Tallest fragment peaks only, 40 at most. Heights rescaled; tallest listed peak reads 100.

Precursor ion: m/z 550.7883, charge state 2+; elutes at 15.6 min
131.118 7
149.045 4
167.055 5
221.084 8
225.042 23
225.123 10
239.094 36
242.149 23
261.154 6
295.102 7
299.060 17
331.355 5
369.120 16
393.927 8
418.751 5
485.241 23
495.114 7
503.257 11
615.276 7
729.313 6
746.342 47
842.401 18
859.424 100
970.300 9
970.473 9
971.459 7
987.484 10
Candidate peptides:
- IQLNENQNK, probability 99%
Modifications: none; Matched intensity: 60%; Cleavages seen: 5 of 8; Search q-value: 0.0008; Species: Spironucleus salmonicida
Assignments:
m/z 261.15: y2
m/z 503.26: y4
m/z 746.34: y6
m/z 859.42: y7
m/z 987.48: y8
m/z 242.15: b2
m/z 615.28: y5-NH3
m/z 729.31: y6-NH3
m/z 842.40: y7-NH3
m/z 485.24: y8-H2O^2
m/z 225.12: b2-NH3

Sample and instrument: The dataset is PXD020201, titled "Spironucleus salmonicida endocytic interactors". The sample was sourced from Spironucleus salmonicida. Conditions of this sample: extract: native anti-HA co-immunoprecipitation eluate. Protein cleavage by trypsin. The instrument used was Orbitrap Fusion Lumos.